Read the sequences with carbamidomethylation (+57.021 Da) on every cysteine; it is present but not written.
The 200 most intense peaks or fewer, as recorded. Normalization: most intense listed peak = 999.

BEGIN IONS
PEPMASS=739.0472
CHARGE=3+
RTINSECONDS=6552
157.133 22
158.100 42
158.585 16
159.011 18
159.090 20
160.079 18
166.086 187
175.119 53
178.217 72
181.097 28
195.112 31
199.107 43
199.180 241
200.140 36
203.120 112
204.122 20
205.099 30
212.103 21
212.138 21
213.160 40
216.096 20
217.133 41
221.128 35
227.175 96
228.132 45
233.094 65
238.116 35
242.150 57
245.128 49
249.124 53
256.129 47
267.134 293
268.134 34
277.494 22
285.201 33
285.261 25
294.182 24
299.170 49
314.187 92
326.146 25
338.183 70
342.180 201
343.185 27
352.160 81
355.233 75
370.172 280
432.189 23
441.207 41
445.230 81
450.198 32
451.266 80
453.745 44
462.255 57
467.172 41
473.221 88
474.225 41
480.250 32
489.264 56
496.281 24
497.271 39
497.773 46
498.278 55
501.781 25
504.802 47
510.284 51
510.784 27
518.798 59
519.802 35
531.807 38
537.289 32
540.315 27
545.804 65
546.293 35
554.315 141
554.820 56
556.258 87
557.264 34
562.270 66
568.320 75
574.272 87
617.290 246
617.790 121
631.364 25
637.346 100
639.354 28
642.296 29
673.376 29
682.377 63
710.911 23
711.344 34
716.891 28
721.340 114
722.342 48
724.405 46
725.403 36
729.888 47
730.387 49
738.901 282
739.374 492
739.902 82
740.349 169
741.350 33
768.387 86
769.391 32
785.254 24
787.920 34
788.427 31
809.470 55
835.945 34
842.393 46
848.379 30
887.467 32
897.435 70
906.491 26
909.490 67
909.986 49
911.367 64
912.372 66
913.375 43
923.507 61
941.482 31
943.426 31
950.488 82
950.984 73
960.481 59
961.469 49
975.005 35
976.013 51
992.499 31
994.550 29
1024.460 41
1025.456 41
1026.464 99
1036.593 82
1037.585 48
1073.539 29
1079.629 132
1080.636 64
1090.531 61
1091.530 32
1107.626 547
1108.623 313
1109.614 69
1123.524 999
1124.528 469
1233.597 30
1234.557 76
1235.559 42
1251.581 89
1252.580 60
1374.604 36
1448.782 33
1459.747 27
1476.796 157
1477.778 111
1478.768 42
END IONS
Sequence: RKPADLQNLAPGTNPPFMTF
Reliability: 0.99
Modifications: none; Precursor error: -2.6 ppm; Backbone bonds with an ion: 13 of 19; Protein: Chloride intracellular channel protein 6 (CLIC6, Q96NY7); Position in protein: 513-532; Protein's organism: Homo sapiens; Specificity: one end was not made by the enzyme; Residues whose order the peaks leave open: R1-K2, P3-D5, L6-Q7, P11-G12, T13-N14
Fragment ions: b10 (1107.626) | b10 M+1 (1108.623) | y2 (267.134) | int. PGTN (370.172) | int. PPF (342.180) | y1 (166.086) | b14 (1476.796) | b10++ (554.315) | a10 (1079.629) | y6-H2O (721.340) | int. PPFM (473.221) | int. PPFMT (574.272) | b9 (1036.593) | b5 (568.320) | b17++ (909.490) | b10-NH3++ (545.804) | a10 M+1 (1080.636) | b8 (923.507) | b9++ (518.798) | b8++ (462.255) | b10++ M+1 (554.820) | b7 (809.470) | y2-H2O (249.124) | b9-NH3++ (510.284) | b14-NH3++ (730.387) | b17++ M+1 (909.986) | int. NLA (299.170) | y6-H2O M+1 (722.342) | b14-H2O++ (729.888) | int. PGT (256.129) | b8-NH3++ (453.745) | int. PPFM M+1 (474.225) | b18++ (975.005) | int. PGT-H2O (238.116) | b16++ (835.945) | y2 M+1 (268.134) | b2 (285.201) | b13-NH3++ (673.376) | y5 (642.296) | int. PPF M+1 (343.185) | b9-NH3++ M+1 (510.784) | b14-NH3 (1459.747) | b8-NH3 (906.491) | b12++ (631.364)

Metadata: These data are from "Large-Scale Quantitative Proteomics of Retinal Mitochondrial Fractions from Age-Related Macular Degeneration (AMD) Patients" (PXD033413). The origin of the sample is Homo sapiens. Recorded for this sample: material: retinal pigment epithelium, organelle-enriched fraction; clinical group: early AMD (Minnesota Grading System stage 2). Digest: trypsin. Data acquired on Orbitrap Fusion Lumos.